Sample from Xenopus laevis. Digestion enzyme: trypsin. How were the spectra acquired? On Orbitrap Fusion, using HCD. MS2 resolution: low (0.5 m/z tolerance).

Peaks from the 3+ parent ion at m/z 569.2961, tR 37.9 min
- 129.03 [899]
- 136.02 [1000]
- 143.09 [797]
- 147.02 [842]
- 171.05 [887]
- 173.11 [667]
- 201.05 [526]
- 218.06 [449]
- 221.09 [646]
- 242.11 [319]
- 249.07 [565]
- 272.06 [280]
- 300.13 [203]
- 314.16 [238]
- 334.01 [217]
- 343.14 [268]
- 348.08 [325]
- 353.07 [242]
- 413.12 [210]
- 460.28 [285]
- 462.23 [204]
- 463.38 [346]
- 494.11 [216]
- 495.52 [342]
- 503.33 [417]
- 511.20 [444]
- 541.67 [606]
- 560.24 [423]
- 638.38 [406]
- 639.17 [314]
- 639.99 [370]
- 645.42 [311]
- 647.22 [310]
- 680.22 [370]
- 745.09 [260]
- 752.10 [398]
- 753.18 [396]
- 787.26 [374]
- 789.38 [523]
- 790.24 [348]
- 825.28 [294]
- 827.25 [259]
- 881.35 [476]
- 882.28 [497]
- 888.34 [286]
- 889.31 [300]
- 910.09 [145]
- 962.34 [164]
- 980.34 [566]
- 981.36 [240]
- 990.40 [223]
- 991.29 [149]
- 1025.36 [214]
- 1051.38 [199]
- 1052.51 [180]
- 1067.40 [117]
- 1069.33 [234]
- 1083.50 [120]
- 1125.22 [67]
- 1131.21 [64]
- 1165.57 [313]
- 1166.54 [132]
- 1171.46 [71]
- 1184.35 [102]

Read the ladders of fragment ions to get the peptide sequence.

Neutral mass 1704.866 Da (precursor m/z 569.2961, 3+).

y ladder (C-terminus first), start = water + proton (19.018):
y1 147.02: +128.00 = K/Q
y2 218.06: +71.04 = A
y4 460.28: +242.22 = a mass that would fit E + L/I, or K/Q + N
y? 881.35: +421.07 = a gap (residues unknown)
y? 980.34: +98.99 = V
y? 1051.38: +71.04 = A
y? 1165.57: +114.19 = N
Remaining mass between the last y ion and MH+: 540.30 = a gap (residues unknown)

Here is the b series, read from the N-terminus and starting from a proton (1.007):
b2 171.05: +170.04 = a mass that would fit A + V, or G + L/I
b3 300.13: +129.08 = E
b4 413.12: +112.99 = L/I
b? 825.28: +412.16 = a gap (residues unknown)
b? 1083.50: +258.22 = a gap consistent with E + E

From b 413.12, y 1165.57 and the neutral mass: 128.19 = K/Q
From b 1083.50, y 460.28 and the neutral mass: 163.10 = Y

Sequence with mass gaps: <170.04>EL(K/Q)NAV<258.22>Y<242.22>A(K/Q). Read L as L or I.

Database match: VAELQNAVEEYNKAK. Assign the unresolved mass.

170.04: VA, 170.106 by calculation
258.22: EE, 258.085 by calculation
242.22: NK, 242.138 by calculation
The whole peptide comes to 1704.868 Da, against 1704.866 measured.

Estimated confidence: 0.99
Peak identities: 129.03 = y1-18, 136.02 = Y immonium, 143.09 = a2, 147.02 = y1, 171.05 = b2, 218.06 = y2, 272.06 = a3, 300.13 = b3, 413.12 = b4, 460.28 = y4, 647.22 = y11^2, 745.09 = b13^2, 825.28 = b8, 881.35 = y7, 980.34 = y8, 981.36 = y8+i, 1051.38 = y9, 1083.50 = b10, 1165.57 = y10, 1166.54 = y10+i